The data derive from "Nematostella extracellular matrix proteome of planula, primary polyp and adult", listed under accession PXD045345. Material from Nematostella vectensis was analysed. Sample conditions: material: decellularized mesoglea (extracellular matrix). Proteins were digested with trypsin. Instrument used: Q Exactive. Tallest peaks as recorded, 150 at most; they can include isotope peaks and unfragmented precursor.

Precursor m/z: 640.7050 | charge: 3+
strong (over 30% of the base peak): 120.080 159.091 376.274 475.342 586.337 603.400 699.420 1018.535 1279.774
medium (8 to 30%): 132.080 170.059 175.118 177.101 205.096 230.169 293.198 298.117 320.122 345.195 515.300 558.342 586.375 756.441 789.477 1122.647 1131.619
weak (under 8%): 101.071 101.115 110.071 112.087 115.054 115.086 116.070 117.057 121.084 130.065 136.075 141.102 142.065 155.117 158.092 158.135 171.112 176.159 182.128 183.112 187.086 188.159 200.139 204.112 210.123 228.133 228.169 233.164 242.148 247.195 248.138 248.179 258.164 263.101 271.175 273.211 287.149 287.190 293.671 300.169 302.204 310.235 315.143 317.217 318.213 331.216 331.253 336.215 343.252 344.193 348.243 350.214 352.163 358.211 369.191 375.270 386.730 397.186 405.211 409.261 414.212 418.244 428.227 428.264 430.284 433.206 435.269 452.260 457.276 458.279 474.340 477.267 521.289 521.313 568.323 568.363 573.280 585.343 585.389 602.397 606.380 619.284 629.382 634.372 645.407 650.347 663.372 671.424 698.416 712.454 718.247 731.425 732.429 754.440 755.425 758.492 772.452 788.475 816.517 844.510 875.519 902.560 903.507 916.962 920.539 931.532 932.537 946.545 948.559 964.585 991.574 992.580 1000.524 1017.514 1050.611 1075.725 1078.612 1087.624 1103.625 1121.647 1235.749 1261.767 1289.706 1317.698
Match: [TMT6plex]-DIGAIGFDLWQVK[TMT6plex]
ID confidence: high
Modified residues: a TMT 6/10/11-plex tag on the N-terminus and a TMT 6/10/11-plex tag on K13; Elemental formula: C85[13C]8H144N18[15N]2O23; Error: +0.5 ppm; Share of listed intensity explained: 70%; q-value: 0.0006; From protein: Calreticulin (NEMVEDRAFT_v1g61368, A7RK57); Location: 281-293; Species: Nematostella vectensis; Precursor neutral mass: 1919.093 Da; Order not shown by the fragments: none
Fragment annotation:
ion	m/z
imm. Q	101.071
imm. F	120.080
imm. F 13C	121.084
imm. W	159.091
internal IG	171.112
internal GF-CO	177.101
internal QV-CO	200.139
internal GF	205.096
internal QV	228.133
whole tag	230.169
internal IGA	242.148
internal FD	263.101
internal WQ-CO	287.149
internal LW	300.169
y3++	302.204
internal WQ	315.143
internal GFD	320.122
b1	345.195
y1	376.274
y4-NH3++	386.730
internal WQV	414.212
internal LWQ	428.227
a2	430.284
internal IGFD	433.206
b2	458.279
y2	475.342
b3	515.300
a4	558.342
b4-H2O	568.323
y3-H2O	585.389
b4	586.337
y3-NH3	586.375
y3	603.400
a5	671.424
b5	699.420
b6	756.441
y4-NH3	772.452
y4	789.477
a7	875.519
y5	902.560
b7	903.507
b8-H2O	1000.524
b8	1018.535
a9	1103.625
b9	1131.619
a10	1289.706
b10	1317.698